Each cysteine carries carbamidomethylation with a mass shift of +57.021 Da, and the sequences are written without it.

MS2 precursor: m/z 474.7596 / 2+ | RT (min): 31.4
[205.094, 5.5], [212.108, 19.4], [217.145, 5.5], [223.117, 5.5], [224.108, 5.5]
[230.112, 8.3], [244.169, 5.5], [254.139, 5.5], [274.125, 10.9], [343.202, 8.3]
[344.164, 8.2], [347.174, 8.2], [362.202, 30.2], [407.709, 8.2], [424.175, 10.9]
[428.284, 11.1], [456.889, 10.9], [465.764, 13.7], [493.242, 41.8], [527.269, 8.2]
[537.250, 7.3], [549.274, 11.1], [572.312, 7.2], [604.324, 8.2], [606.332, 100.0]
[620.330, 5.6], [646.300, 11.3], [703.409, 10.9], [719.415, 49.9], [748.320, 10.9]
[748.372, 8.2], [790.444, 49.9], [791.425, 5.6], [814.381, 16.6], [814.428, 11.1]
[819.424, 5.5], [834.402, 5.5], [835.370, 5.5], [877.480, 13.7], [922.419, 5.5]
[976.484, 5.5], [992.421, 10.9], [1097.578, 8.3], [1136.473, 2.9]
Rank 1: ASAILMSQK [probable, 90%]
Modifications: none
Calculated mass: 947.5110 Da
Mass error: -6.7 ppm
Bond coverage: 6 of 8
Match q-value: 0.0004
Peak assignments: 606.33 is y5 | 719.42 is y6 | 790.44 is y7 | 493.24 is y4 | 362.20 is y3 | 465.76 is p-H2O^2 | 877.48 is y8 | 230.11 is b3 | 343.20 is b4

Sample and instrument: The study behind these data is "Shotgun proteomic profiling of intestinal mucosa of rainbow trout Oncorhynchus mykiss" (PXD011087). Sample origin: Oncorhynchus mykiss. Sample details: material: posterior intestinal mucosa; treatment: mock exposure (sterile tryptic soya broth); time: 3 days post exposure; extract: FASP tryptic digest. The sample was digested using trypsin. For these measurements the instrument was TripleTOF 5600.